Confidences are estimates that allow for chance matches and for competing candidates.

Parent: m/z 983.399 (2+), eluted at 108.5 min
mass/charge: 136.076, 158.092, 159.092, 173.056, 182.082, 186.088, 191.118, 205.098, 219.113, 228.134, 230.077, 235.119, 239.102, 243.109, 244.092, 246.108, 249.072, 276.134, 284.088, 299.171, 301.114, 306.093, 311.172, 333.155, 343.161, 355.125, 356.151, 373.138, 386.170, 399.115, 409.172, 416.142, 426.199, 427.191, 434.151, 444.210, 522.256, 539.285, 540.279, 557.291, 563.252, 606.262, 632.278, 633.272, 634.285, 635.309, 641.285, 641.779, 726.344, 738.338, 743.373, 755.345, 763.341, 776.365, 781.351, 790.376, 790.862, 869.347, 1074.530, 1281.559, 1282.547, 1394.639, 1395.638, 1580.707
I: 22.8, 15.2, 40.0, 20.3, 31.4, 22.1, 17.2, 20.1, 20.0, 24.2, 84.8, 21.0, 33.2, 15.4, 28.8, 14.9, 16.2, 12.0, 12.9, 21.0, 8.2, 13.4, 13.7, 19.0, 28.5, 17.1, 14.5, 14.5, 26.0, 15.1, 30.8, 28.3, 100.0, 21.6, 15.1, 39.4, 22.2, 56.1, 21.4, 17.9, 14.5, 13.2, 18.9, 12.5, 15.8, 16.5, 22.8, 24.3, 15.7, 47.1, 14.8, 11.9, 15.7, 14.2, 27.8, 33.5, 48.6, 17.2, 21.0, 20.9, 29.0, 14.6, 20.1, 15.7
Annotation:
249.072,y2
306.093,y3
434.151,y4
230.077,b2
343.161,b3
444.210,b4
557.291,b5
743.373,b6
416.142,y4-H2O
426.199,b4-H2O
539.285,b5-H2O
726.344,b6-NH3
301.114,internal-DQG
355.125,internal-QED-H2O
373.138,internal-QED
159.092,imm(W)
Plausible peptides:
  DNLTLWSSENQEDQGDD	0.99
Molecular formula: C79H116N22O37 | Calculated monoisotopic mass: 1964.7872 Da | Cleavages seen: 8 of 16 | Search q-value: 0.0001 | Protein: 14-3-3 domain-containing protein (NEMVEDRAFT_v1g184113, A7S0E0) | Protein's organism: Nematostella vectensis | Observed mass: 1964.783 Da

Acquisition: Organism(s): Nematostella vectensis. Protein cleavage by trypsin. For these measurements the instrument was Q Exactive and fragmentation was done by HCD.